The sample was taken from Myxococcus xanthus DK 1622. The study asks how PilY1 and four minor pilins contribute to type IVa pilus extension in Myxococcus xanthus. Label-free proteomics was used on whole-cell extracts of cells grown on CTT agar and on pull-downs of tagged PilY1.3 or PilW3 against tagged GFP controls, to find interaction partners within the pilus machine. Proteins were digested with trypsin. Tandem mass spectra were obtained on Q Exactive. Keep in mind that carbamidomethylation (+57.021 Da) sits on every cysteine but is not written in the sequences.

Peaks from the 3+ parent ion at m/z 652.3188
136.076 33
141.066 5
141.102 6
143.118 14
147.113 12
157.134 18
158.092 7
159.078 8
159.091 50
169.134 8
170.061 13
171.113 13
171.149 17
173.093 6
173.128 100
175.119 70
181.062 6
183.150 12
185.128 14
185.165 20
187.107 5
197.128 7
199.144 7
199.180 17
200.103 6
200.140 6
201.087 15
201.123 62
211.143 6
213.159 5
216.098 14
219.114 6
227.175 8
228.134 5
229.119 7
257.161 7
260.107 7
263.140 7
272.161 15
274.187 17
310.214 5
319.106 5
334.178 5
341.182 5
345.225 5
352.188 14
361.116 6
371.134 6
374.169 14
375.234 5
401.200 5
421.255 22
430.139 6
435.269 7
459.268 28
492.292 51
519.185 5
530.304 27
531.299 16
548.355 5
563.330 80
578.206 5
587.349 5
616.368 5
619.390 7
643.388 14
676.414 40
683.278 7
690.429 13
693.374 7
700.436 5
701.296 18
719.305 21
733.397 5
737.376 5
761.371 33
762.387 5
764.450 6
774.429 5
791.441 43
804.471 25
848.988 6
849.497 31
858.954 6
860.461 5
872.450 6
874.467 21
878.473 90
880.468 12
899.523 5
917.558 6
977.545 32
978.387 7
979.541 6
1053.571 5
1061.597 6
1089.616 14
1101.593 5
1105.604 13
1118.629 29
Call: SIAECSAMQVSDLAAFVR (99%)
Calculated mass: 1953.9288 Da
Error: +2.9 ppm
Share of listed intensity explained: 51%
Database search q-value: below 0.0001
Taxon: Myxococcus xanthus
Neutral mass: 1953.935 Da
Stretches of unproven order: S1-I2, C5-A7
Ions assigned: 173.128 = a2, 878.473 = y8, 563.330 = y5, 175.119 = y1, 201.123 = b2, 492.292 = y4, 791.441 = y7, 676.414 = y6, 977.545 = y9, 421.255 = y3, 719.305 = b7, 157.134 = int. IA-CO, 701.296 = b7-H2O, 274.187 = y2, 272.161 = b3, 201.087 = int. AE, 185.128 = int. IA, 1105.604 = y10, 158.092 = y1-NH3, 229.119 = int. DL, 257.161 = y2-NH3, 260.107 = int. MQ, 361.116 = int. AEC, 200.140 = int. QV-CO, 219.114 = int. AF, 173.093 = int. AE-CO, 319.106 = int. CSA, 860.461 = y8-H2O, 228.134 = int. QV, 187.107 = int. VS, 401.200 = b4